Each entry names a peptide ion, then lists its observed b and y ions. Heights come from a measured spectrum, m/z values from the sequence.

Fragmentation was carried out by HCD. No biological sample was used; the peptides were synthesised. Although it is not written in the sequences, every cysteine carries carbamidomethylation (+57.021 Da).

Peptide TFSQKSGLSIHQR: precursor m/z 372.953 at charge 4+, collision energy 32
[175.119,719] = y1|[220.622,382] = y3²⁺|[249.123,59] = b2
[277.164,80] = y4²⁺|[303.178,496] = y2|[320.680,151] = y5²⁺
[377.222,97] = y6²⁺|[405.733,105] = y7²⁺|[414.230,139] = y11³⁺
[440.236,999] = y3|[449.249,221] = y8²⁺|[513.296,243] = y9²⁺
[553.320,262] = y4|[640.353,609] = y5|[810.458,235] = y7
[897.490,443] = y8

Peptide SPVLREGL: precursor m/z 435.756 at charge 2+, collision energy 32
[132.102,38] = y1|[185.092,190] = b2|[189.123,15] = y2
[284.160,53] = b3|[318.166,9] = y3|[341.698,5] = b6²⁺
[343.713,6] = y6²⁺|[392.240,380] = y7²⁺|[397.245,9] = b4
[474.267,199] = y4|[553.346,16] = b5|[587.351,943] = y5
[686.420,999] = y6|[739.410,23] = b7|[783.472,134] = y7

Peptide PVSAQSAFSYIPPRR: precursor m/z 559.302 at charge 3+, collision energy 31
[175.119,100] = y1|[197.128,218] = b2|[263.166,25] = y4²⁺
[284.160,51] = b3|[518.290,39] = y8²⁺|[525.326,131] = y4
[553.809,52] = y9²⁺|[597.325,99] = y10²⁺|[638.410,30] = y5
[661.354,138] = y11²⁺|[696.873,120] = y12²⁺|[740.389,999] = y13²⁺
[789.923,281] = y14²⁺

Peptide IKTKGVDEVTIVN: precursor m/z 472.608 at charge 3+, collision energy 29
[133.061,999] = y1|[232.129,140] = y2|[242.186,39] = b2
[343.234,12] = b3|[436.248,27] = b8²⁺|[485.782,71] = b9²⁺
[536.306,232] = b10²⁺|[592.848,83] = b11²⁺|[627.419,48] = b6
[742.446,22] = b7|[871.488,51] = b8|[970.557,78] = b9
[1071.604,186] = b10|[1184.688,92] = b11

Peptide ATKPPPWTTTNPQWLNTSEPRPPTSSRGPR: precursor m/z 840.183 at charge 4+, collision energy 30
[173.092,36] = b2|[175.119,74] = y1|[272.172,73] = y2
[301.187,168] = b3|[329.193,62] = y3|[398.240,143] = b4
[403.227,166] = y11³⁺|[495.293,42] = b5|[508.934,136] = y14³⁺
[584.643,68] = y16³⁺|[604.336,481] = y11²⁺|[646.670,118] = y17³⁺
[668.858,81] = y12²⁺|[710.865,66] = b13²⁺|[712.374,309] = y13²⁺
[721.707,746] = y19³⁺|[759.721,82] = y20³⁺|[762.898,490] = y14²⁺
[778.425,65] = b7|[793.404,76] = y21³⁺|[803.904,88] = b14²⁺
[819.919,999] = y15²⁺|[876.461,828] = y16²⁺|[929.468,96] = b25³⁺
[955.146,232] = y25³⁺|[969.501,695] = y17²⁺|[987.497,486] = y26³⁺
[1010.512,180] = b27³⁺|[1019.848,612] = y27³⁺|[1033.530,133] = y18²⁺
[1081.568,63] = b10|[1082.056,396] = y19²⁺|[1139.078,135] = y20²⁺
[1195.611,292] = b11|[1420.722,89] = b13